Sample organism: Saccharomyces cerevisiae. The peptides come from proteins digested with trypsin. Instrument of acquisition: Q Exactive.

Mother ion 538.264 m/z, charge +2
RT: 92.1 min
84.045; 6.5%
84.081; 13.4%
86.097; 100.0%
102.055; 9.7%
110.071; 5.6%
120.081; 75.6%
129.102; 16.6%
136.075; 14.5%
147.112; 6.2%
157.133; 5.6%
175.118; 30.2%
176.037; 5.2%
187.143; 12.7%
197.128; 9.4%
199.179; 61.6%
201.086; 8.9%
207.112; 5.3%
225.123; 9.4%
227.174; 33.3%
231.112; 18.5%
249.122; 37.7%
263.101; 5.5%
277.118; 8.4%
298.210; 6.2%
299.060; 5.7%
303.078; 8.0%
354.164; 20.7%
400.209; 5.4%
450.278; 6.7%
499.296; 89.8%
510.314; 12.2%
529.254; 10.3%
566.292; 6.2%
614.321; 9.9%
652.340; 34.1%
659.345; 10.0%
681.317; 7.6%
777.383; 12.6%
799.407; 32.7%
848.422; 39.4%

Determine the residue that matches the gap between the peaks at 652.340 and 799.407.
The spacing of 147.067 matches phenylalanine (F), whose residue mass is 147.068.

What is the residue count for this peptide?
A total of 8 residues.

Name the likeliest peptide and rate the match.
EFFDSFKR (probable)

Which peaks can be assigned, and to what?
{"175.118": "y1", "450.278": "y3", "652.340": "y5", "799.407": "y6", "400.209": "y6++", "277.118": "b2", "102.055": "a1", "249.122": "a2", "529.254": "precursor-H2O++", "84.045": "immonium E-H2O", "84.081": "immonium K-NH3", "120.081": "immonium F"}

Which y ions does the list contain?
y1, y3, y5 and y6.

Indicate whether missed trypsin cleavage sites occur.
1 found, after K7.